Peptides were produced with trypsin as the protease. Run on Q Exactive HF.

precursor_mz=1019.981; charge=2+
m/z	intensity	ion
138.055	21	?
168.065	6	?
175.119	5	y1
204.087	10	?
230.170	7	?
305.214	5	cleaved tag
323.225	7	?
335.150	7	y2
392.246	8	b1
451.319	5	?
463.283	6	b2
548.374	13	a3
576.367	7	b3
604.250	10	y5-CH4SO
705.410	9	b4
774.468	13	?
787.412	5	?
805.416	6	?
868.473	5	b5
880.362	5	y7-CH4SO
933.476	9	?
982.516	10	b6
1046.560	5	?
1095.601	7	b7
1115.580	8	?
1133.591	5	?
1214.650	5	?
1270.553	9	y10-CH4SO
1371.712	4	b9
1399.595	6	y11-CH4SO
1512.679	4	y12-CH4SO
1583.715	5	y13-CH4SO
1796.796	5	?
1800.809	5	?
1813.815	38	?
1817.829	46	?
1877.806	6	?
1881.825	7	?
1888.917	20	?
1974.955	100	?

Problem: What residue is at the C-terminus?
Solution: R, arginine.

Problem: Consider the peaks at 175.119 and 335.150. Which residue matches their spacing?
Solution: With a residue mass of 160.031, cysteine (C) with carbamidomethylation matches the gap of 160.031.

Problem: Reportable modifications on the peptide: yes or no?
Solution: Yes. To report: a TMTpro tag on the N-terminus, oxidation on M11 and carbamidomethylation on C13.

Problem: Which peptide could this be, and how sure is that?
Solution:
* (tmtpro)-SALEYNIFEGM(ox)EC(cam)R | 99%